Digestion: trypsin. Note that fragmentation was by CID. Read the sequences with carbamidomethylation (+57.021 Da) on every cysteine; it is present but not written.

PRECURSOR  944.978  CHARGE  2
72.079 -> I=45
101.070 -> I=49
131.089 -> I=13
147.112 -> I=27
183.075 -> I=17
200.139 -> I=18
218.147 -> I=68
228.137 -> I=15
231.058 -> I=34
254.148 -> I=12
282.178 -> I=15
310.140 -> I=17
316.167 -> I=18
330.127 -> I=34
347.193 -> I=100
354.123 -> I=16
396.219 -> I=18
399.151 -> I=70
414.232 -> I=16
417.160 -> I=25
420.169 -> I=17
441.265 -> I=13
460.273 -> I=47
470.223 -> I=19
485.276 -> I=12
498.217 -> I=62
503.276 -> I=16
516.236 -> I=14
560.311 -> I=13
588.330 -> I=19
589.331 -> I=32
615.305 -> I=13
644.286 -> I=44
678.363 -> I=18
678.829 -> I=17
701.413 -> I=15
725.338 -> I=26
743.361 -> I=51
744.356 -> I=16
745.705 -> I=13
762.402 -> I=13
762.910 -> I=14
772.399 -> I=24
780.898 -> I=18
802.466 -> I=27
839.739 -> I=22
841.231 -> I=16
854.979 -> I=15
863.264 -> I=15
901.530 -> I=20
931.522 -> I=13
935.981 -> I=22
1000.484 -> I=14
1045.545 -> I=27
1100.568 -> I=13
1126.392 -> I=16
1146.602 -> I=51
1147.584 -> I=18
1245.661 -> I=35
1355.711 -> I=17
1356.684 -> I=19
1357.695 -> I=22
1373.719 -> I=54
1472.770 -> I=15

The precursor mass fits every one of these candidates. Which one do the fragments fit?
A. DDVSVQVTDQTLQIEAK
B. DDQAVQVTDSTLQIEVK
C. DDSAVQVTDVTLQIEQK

Answer: A

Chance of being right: 0.99
Annotation: 72.079 [immonium V], 101.070 [immonium Q], 147.112 [y1], 200.139 [y2-H2O], 218.147 [y2], 231.058 [b2], 330.127 [b3], 347.193 [y3], 399.151 [b4-H2O], 414.232 [internal VSVQ], 417.160 [b4], 460.273 [y4], 498.217 [b5-H2O], 516.236 [b5], 588.330 [y5], 644.286 [b6], 678.363 [y12-H2O(2+)], 701.413 [y6], 725.338 [b7-H2O], 743.361 [b7], 802.466 [y7], 935.981 [precursor-H2O(2+)], 1045.545 [y9], 1146.602 [y10], 1245.661 [y11], 1355.711 [y12-H2O], 1356.684 [y12-NH3], 1357.695 [y12-NH3 isotope], 1373.719 [y12], 1472.770 [y13]